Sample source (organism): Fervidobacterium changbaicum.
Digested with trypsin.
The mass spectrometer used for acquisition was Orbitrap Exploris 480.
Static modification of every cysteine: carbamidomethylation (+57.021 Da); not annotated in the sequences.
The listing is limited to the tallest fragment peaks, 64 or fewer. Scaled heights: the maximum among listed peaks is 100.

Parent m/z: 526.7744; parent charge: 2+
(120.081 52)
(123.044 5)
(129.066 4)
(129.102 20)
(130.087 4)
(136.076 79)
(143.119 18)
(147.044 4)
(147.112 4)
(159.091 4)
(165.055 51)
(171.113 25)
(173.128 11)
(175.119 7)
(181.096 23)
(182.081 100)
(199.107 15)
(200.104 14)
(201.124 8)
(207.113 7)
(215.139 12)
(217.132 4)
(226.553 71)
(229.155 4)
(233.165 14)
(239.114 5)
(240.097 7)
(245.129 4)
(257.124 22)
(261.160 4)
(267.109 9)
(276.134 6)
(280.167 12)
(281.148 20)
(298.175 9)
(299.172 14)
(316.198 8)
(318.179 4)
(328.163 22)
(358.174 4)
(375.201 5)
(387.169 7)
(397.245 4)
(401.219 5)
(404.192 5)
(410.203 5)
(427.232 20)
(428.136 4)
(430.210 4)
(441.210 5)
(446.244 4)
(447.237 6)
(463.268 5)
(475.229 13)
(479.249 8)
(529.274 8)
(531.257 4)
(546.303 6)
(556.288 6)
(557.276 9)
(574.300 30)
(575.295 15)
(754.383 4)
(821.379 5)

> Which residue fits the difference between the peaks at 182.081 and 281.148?
The gap comes to 99.067. The residue that fits is valine (V), residue mass 99.068.

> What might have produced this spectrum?
VAQQFPTVY
Posterior probability: 99%

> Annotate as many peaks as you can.
182.081 = y1; 281.148 = y2; 479.249 = y4; 754.383 = y6; 171.113 = b2; 299.172 = b3; 427.232 = b4; 574.300 = b5; 410.203 = b4-NH3; 556.288 = b5-H2O; 557.276 = b5-NH3; 143.119 = a2; 546.303 = a5; 173.128 = TV-CO internal; 181.096 = PT-H2O internal; 199.107 = PT internal; 200.104 = AQ internal; 201.124 = TV internal; 217.132 = FP-CO internal; 245.129 = FP internal; 257.124 = QQ internal; 276.134 = QF internal; 280.167 = PTV-H2O internal; 298.175 = PTV internal; 328.163 = AQQ internal; 404.192 = QQF internal; 475.229 = AQQF internal; 120.081 = Imm-F; 136.076 = Imm-Y

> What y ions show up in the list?
y1, y2, y4 and y6.

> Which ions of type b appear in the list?
b2, b3, b4 and b5.

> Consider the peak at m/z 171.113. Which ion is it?
The signal at m/z 171.113 corresponds to b2, namely the first 2 residues (VA), charge 1+.

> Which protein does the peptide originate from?
BMP family ABC transporter substrate-binding protein (CBS1_08005, A0ABX5QT34), residues 100 to 108.